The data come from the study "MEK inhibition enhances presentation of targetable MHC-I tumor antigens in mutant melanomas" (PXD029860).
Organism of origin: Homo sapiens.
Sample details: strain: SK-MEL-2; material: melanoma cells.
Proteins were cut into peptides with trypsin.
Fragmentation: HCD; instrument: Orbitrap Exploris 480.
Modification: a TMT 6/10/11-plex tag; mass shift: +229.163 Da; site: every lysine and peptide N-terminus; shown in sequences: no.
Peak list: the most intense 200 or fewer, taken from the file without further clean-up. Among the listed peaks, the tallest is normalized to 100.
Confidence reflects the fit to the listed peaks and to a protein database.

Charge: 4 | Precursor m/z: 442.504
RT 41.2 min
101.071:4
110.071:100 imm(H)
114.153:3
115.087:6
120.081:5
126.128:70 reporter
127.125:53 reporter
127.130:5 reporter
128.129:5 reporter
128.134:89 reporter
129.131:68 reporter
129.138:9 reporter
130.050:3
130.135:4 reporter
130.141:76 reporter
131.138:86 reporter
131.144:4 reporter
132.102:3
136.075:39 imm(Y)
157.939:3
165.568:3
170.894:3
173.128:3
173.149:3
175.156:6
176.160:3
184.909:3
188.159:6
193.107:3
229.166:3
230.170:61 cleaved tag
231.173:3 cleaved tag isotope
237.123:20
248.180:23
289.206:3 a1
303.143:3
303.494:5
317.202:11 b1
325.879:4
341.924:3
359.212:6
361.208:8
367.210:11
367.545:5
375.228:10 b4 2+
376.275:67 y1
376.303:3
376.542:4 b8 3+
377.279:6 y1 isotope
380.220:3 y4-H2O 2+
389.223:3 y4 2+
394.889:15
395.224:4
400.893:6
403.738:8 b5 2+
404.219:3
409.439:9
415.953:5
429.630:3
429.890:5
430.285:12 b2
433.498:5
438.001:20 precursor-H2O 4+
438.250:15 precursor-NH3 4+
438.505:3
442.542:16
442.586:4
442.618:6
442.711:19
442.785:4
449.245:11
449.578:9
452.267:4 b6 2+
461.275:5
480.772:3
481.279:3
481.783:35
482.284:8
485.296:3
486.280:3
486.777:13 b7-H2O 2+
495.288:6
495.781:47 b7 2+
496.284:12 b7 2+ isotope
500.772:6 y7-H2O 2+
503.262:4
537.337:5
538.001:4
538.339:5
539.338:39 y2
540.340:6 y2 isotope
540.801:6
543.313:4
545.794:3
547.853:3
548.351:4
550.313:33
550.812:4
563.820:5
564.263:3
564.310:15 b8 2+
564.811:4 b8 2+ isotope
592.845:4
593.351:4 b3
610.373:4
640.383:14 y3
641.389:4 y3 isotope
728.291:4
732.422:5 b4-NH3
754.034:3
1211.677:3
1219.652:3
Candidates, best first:
- SIYRGPSHTYK | 99%
Modifications: only the fixed ones | Calculated monoisotopic mass: 1765.9881 Da | Cleavages seen: 10 of 10 | Protein match: Fibronectin type III domain-containing protein 3B (FNDC3B, Q53EP0) | Neutral mass: 1765.987 Da | Termini: one end was not made by the enzyme | Order not fixed by the main ion series: none